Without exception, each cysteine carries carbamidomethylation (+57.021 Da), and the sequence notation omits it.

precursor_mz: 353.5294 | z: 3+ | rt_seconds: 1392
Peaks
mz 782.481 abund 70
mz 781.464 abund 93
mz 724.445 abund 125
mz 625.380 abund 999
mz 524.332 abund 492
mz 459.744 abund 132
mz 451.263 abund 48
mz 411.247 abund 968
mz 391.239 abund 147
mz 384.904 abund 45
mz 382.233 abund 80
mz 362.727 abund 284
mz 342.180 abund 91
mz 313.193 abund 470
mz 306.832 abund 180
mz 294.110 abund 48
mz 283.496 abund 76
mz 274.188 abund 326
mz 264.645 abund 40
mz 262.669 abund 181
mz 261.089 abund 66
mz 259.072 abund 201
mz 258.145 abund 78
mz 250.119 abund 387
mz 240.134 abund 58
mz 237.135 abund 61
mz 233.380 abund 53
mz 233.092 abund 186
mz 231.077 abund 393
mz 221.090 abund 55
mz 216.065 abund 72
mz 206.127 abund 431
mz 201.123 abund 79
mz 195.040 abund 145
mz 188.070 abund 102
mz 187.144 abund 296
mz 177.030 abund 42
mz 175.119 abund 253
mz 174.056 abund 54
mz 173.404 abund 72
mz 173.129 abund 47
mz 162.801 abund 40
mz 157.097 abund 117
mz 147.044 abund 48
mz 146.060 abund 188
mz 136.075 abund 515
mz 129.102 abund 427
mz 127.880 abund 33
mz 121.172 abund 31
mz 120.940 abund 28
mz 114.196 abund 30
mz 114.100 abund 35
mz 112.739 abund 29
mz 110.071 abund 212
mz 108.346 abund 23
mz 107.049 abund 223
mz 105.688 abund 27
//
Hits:
#1 NYGVTLHVR, confident, 99%
Mods: none | Monoisotopic mass: 1057.5669 Da | Explained intensity: 70% | Bond coverage: 7 of 8 | Protein: Aspartokinase (ask, A0A0D8FUD5) | Position in protein: 209-217 | Residues the ladder does not order: N1-Y2
Fragment assignments:
110.071 → Imm-H
129.102 → internal-GV-CO
136.075 → Imm-Y
157.097 → internal-GV
173.129 → internal-VT-CO
175.119 → y1
201.123 → internal-VT
206.127 → y3^2
221.090 → internal-YG
237.135 → internal-HV
240.134 → internal-GVT-H2O
250.119 → a2
258.145 → internal-GVT
261.089 → b2-NH3
262.669 → y4^2
274.188 → y2
313.193 → y5^2
362.727 → y6^2
382.233 → y7-H2O^2
391.239 → y7^2
411.247 → y3
451.263 → internal-VTLH
524.332 → y4
625.380 → y5
724.445 → y6
781.464 → y7

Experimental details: Sample origin: Ferrimicrobium acidiphilum DSM 19497. The sample: strain: DSM 19497; material: cells. Proteins were cut into peptides with trypsin. Spectra were recorded on Orbitrap Fusion using HCD fragmentation.